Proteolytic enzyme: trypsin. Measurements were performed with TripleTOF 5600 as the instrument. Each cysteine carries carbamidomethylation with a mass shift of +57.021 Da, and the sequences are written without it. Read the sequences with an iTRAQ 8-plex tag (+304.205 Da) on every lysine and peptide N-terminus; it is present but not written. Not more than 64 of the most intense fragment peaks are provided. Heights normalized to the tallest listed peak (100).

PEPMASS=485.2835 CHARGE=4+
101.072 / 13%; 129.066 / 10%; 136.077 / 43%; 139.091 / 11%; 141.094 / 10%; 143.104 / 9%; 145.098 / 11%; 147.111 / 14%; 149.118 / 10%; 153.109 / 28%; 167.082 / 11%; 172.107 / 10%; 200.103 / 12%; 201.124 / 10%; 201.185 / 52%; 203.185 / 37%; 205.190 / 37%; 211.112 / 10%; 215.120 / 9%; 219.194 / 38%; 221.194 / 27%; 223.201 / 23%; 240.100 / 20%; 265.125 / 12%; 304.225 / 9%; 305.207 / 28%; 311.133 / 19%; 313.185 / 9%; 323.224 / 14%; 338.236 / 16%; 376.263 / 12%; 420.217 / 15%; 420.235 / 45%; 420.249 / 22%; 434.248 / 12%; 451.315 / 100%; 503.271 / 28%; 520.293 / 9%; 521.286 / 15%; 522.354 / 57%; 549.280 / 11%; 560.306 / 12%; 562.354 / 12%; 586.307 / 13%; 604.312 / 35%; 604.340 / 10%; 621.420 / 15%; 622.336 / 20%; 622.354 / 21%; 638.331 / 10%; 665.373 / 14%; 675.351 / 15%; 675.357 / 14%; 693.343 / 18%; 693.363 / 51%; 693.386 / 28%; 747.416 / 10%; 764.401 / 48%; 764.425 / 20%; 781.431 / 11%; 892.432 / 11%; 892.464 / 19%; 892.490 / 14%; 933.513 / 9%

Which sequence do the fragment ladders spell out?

In neutral form, the 4+ precursor at m/z 485.2835 has a mass of 1937.105 Da.

Take water plus a proton (19.018) as the start and read the y series from the C-terminus:
y1 451.315: +432.297 = K(+304.21)
y2 522.354: +71.039 = A
y3 621.420: +99.066 = V
MH+ exceeds the last y ion by 1316.69, corresponding to a gap of unknown composition

b series from the N-terminal end, starting value H+ (1.007):
b1 420.235: +419.228 = D with the terminal +304.21
b2 521.286: +101.051 = T
b3 622.336: +101.050 = T
b4 693.363: +71.027 = A
b5 764.401: +71.038 = A
b6 892.464: +128.063 = Q

Across the two ladders, b 892.464 to the complement of y 621.420: 425.24 = a gap of unknown composition

So far the sequence reads DTTAAQ<425.24>VAK, with masses in place of the unread parts.

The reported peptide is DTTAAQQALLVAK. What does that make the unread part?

425.24: QALL, 425.264 by calculation
Peptide mass: 1937.141 Da (calculated).

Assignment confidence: 90%
Fragment ions: 313.185 internal QAL, 420.235 b1, 451.315 y1, 503.271 b2-H2O, 521.286 b2, 522.354 y2, 604.312 b3-H2O, 621.420 y3, 622.336 b3, 665.373 a4, 675.357 b4-H2O, 693.363 b4, 764.401 b5, 892.464 b6